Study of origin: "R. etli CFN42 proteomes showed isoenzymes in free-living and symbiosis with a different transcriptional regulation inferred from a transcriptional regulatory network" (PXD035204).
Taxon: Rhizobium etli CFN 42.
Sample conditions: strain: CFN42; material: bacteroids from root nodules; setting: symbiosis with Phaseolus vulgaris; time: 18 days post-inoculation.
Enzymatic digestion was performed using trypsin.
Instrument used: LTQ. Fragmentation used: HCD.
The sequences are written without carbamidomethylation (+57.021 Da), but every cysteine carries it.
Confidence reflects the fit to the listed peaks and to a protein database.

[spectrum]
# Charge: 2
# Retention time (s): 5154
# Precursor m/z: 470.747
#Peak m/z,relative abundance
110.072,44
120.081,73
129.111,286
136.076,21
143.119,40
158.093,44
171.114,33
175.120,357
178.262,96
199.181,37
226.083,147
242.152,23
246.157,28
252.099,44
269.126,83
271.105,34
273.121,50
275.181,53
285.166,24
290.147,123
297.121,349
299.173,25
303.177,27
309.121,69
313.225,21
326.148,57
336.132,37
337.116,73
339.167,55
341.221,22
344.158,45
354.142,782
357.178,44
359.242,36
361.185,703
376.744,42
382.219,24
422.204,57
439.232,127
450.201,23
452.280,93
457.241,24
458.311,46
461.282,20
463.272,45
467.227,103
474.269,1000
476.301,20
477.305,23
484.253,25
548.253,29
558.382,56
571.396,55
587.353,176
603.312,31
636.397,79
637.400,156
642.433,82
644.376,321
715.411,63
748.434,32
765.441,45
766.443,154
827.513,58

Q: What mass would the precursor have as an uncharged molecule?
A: That works out to 939.479 Da: (m/z − 1.00728) × 2.

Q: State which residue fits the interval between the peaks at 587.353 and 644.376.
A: Between the peaks lies a gap of 57.023, matching glycine (G), for which the residue mass is 57.021.

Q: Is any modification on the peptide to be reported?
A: Affirmative: cyclisation to pyroglutamate on the N-terminus.

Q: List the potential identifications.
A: [Gln->pyro-Glu]-QNAGLIADR, probability 99%

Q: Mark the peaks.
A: 143.119 = int GL-CO | 158.093 = y1-NH3 | 171.114 = int GL | 175.120 = y1 | 226.083 = b2 | 242.152 = int AGL | 269.126 = a3 | 273.121 = y2-NH3 | 290.147 = y2 | 297.121 = b3 | 326.148 = a4 | 336.132 = b4-H2O | 337.116 = b4-NH3 | 344.158 = y3-NH3 | 354.142 = b4 | 361.185 = y3 | 439.232 = a5 | 450.201 = b5-NH3 | 457.241 = y4-NH3 | 467.227 = b5 | 474.269 = y4 | 587.353 = y5 | 644.376 = y6 | 715.411 = y7

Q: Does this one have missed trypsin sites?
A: It has none.

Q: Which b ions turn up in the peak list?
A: b2, b3, b4 and b5.

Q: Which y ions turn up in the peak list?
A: y1, y2, y3, y4, y5, y6 and y7.